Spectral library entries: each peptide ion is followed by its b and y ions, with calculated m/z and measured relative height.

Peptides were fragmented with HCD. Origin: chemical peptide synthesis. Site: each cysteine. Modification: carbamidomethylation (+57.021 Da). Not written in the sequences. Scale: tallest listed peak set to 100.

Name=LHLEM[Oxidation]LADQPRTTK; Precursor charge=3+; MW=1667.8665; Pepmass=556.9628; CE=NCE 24
mass/charge	int	annotation
251.150	41.2	b2
364.234	11.8	b3
365.714	11.8	y6²⁺
602.362	11.8	y5
653.327	17.7	y11²⁺
709.869	100.0	y12²⁺
845.448	5.9	y7
939.460	5.9	b8

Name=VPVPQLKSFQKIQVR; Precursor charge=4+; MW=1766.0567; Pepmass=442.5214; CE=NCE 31
mass/charge	int	annotation
175.119	4.0	y1
197.128	20.0	b2
258.169	1.0	y4²⁺
274.187	2.0	y2
322.216	1.0	y5²⁺
402.246	9.0	y3
418.252	9.0	b11³⁺
459.780	1.0	y7²⁺
491.296	100.0	y12³⁺
503.296	6.0	y8²⁺
515.330	10.0	y4
524.319	6.0	y13³⁺
556.670	2.0	y14³⁺
567.343	5.0	y9²⁺
623.885	10.0	y10²⁺
643.425	4.0	y5
687.914	5.0	y11²⁺
736.441	41.0	y12²⁺
771.484	2.0	y6
918.552	1.0	y7
1005.584	4.0	y8
1133.679	2.0	y9
1246.763	1.0	y10

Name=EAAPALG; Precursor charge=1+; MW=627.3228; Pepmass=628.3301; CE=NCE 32
mass/charge	int	annotation
189.123	21.0	y2
201.087	10.0	b2
260.160	9.0	y3
272.124	10.0	b3
357.213	100.0	y4
369.177	10.0	b4
428.250	11.0	y5
440.214	14.0	b5
553.298	7.0	b6

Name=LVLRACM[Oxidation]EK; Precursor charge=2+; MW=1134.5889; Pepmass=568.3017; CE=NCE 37
mass/charge	int	annotation
147.113	100.0	y1
213.160	84.1	b2
276.155	23.2	y2
357.210	7.3	b6²⁺
423.191	9.8	y3
430.728	7.3	b7²⁺
462.225	9.8	y7²⁺
482.345	36.6	b4
511.760	21.9	y8²⁺
553.382	19.5	b5
583.221	6.1	y4
654.259	12.2	y5
810.360	7.3	y6
860.448	53.7	b7
923.444	47.6	y7
989.491	19.5	b8
1022.512	11.0	y8

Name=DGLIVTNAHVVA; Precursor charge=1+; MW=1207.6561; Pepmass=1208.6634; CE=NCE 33
mass/charge	int	annotation
286.140	55.0	b3
288.192	2.0	y3
399.224	41.0	b4
425.251	39.0	y4
496.288	10.0	y5
498.292	18.0	b5
599.340	8.0	b6
610.331	8.0	y6
711.378	11.0	y7
713.383	6.0	b7
784.420	50.0	b8
810.447	5.0	y8
921.479	100.0	b9
923.531	2.0	y9
1020.547	58.0	b10
1093.636	4.0	y11
1119.616	26.0	b11

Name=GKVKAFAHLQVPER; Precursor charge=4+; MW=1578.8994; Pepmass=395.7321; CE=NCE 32
mass/charge	int	annotation
175.119	30.0	y1
186.124	16.0	b2
201.111	14.0	y3²⁺
242.666	2.0	b5²⁺
280.501	1.0	b8³⁺
285.192	6.0	b3
304.162	11.0	y2
318.196	1.0	b9³⁺
360.882	9.0	b10³⁺
401.214	100.0	y3
413.287	1.0	b4
420.248	36.0	b8²⁺
432.579	2.0	y11³⁺
439.746	7.0	y7²⁺
465.602	1.0	y12³⁺
475.264	3.0	y8²⁺
476.790	18.0	b9²⁺
500.283	15.0	y4
508.300	2.0	y13³⁺
540.819	14.0	b10²⁺
548.799	3.0	y9²⁺
584.317	7.0	y10²⁺
628.341	8.0	y5
648.365	2.0	y11²⁺
702.430	3.0	b7
741.425	5.0	y6
839.489	3.0	b8
878.484	1.0	y7
952.573	2.0	b9

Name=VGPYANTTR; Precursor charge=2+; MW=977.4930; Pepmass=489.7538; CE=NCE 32
mass/charge	int	annotation
157.097	6.0	b2
175.119	4.0	y1
254.150	2.0	b3
276.167	3.0	y2
363.182	2.0	y6²⁺
377.214	5.0	y3
411.709	100.0	y7²⁺
440.220	18.0	y8²⁺
491.257	25.0	y4
562.294	78.0	y5
725.358	64.0	y6
822.410	21.0	y7
879.432	34.0	y8

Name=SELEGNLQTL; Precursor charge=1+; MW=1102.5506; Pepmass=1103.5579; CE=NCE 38
mass/charge	int	annotation
132.102	11.0	y1
217.082	100.0	b2
233.150	5.0	y2
330.166	37.0	b3
361.208	2.0	y3
459.209	10.0	b4
516.230	6.0	b5
630.273	6.0	b6
743.357	8.0	b7

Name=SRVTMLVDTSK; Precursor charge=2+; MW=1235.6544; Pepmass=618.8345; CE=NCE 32
mass/charge	int	annotation
147.113	51.9	y1
234.145	51.9	y2
244.140	3.7	b2
335.193	66.7	y3
344.694	3.7	b6²⁺
394.228	3.7	b7²⁺
450.219	25.9	y4
451.742	3.7	b8²⁺
502.266	3.7	b9²⁺
549.288	7.4	y5
575.297	18.5	b5
662.372	7.4	y6
688.381	37.0	b6
787.449	37.0	b7
793.412	3.7	y7
894.460	7.4	y8
902.476	100.0	b8
993.529	7.4	y9
1003.524	22.2	b9
1090.556	18.5	b10

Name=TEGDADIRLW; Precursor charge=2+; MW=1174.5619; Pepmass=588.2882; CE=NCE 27
mass/charge	int	annotation
205.097	5.0	y1
231.098	48.0	b2
288.119	6.0	b3
318.181	3.0	y2
403.146	6.0	b4
474.183	1.0	b5
474.282	10.0	y3
537.764	1.0	y9²⁺
587.366	26.0	y4
589.210	2.0	b6
702.393	17.0	y5
773.430	20.0	y6
858.395	3.0	b8
888.457	10.0	y7
945.479	100.0	y8
971.479	4.0	b9
1074.521	4.0	y9